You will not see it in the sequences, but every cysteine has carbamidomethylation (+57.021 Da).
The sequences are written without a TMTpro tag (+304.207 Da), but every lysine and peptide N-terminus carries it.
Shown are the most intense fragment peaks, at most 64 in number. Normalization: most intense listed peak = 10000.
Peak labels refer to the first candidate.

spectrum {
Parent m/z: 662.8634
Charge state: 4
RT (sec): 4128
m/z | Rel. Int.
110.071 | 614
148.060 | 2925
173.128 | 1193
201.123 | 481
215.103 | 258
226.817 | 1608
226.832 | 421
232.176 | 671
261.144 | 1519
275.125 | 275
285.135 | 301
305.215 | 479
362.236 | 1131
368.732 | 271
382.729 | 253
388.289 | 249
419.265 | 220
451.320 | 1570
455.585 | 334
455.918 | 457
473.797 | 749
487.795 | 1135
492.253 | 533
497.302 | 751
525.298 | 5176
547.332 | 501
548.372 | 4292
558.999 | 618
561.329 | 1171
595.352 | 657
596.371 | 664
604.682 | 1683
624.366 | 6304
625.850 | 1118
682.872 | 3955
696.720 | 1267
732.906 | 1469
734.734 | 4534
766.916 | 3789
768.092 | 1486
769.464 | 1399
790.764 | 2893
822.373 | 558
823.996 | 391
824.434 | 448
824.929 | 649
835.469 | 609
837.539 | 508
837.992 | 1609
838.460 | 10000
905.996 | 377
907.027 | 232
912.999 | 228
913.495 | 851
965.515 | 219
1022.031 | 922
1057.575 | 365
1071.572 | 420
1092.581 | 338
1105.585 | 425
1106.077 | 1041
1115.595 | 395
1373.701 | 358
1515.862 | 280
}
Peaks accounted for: y_1 at 148.060 | y_2 at 261.144 | y_13^2 at 905.996 | b_1 at 362.236 | b_2 at 525.298 | b_3 at 624.366 | b_5 at 838.460 | b_9^2 at 769.464 | b_10^2 at 837.992 | b_10^3 at 558.999 | b_11^3 at 604.682 | b_13^3 at 696.720 | b_14^3 at 734.734 | a_2 at 497.302 | a_3 at 596.371 | int. SI-CO at 173.128 | int. SI at 201.123 | int. VD at 215.103 | int. HH at 275.125 | int. HF at 285.135 | immonium H at 110.071 | tag ion at 305.215
Putative peptide: GYVVDPLGKHHFENVSIE
Chance of being right: 0.99
Molecular formula: C109[13C]14H188N26[15N]4O34
Calculated mass: 2647.4255 Da
Intensity explained: 53%
Bonds covered: 11 of 17
Stretches of unproven order: V4-D5, P6-K9, F12-E13, V15-S16

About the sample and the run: enzyme=trypsin. Acquisition was done on Orbitrap Fusion Lumos.